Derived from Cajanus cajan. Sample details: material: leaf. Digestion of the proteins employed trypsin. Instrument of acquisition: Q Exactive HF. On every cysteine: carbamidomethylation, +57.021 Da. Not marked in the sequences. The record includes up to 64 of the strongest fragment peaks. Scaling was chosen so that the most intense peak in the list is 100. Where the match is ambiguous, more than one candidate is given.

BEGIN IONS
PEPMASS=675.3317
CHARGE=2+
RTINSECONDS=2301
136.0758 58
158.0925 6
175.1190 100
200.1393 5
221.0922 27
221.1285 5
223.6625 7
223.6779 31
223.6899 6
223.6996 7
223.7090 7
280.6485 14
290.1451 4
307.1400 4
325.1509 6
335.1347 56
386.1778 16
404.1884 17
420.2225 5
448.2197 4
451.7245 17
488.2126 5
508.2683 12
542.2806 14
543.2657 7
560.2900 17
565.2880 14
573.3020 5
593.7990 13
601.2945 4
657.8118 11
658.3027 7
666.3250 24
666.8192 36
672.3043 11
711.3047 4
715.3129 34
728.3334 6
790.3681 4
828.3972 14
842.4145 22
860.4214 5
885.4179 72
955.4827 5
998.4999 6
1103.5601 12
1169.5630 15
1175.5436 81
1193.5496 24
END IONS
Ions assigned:
- y1, 175.12
- y2, 290.15
- y3, 404.19
- y4, 560.29
- y8^2, 451.72
- y9^2, 508.27
- y10^2, 565.29
- y11^2, 593.80
- b2, 221.09
- b3, 335.13
- b4, 448.22
- b8, 790.37
- b11, 1175.54
- y1-17, 158.09
- y3-18, 386.18
- y4-18, 542.28
- y4-17, 543.27
- y6-17, 715.31
- y7-17, 828.40
- y8-17, 885.42
- y9-17, 998.50
- y11-17, 1169.56
- b5-17, 488.21
- b6-17, 601.29
- a3, 307.14
- a4, 420.22
- p-18^2, 666.33
- p-17^2, 666.82
- Imm-Y, 136.08
Top candidate: YGNLGLGDRNDR
Confidence in the match: 99%
Modified residues: none
Chemical formula: C55H88N20O20
Precursor mass error: +0.3 ppm
Bond coverage: 8 of 11
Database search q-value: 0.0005